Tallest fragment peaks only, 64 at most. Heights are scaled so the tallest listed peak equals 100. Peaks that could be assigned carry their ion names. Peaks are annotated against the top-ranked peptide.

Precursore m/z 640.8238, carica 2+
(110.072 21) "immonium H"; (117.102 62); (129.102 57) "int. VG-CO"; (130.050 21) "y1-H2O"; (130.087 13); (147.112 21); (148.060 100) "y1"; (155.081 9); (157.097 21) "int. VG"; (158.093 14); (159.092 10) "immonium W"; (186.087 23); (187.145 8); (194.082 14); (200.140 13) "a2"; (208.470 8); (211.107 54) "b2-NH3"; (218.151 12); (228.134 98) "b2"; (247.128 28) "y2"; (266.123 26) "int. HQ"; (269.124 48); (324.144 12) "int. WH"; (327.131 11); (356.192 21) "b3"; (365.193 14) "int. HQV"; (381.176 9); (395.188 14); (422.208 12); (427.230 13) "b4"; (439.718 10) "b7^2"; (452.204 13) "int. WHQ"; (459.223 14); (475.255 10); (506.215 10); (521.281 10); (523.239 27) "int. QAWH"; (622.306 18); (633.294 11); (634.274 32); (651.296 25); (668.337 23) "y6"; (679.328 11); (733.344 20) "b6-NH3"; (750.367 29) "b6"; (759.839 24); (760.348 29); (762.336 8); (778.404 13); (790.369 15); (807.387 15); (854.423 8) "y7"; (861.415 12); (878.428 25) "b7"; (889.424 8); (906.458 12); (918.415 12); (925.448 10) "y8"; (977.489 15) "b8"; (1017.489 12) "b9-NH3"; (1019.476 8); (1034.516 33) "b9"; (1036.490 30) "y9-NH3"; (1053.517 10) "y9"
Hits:
* VQQAWHQVGVE (0.99)
Formula: C57H85N17O17; Theoretical neutral mass: 1279.6309 Da; Precursor error: +1.6 ppm; Share of listed intensity explained: 57%; Cleavages seen: 9 of 10

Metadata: Cleaved with trypsin. Spectra were acquired by HCD fragmentation; the instrument was Q Exactive.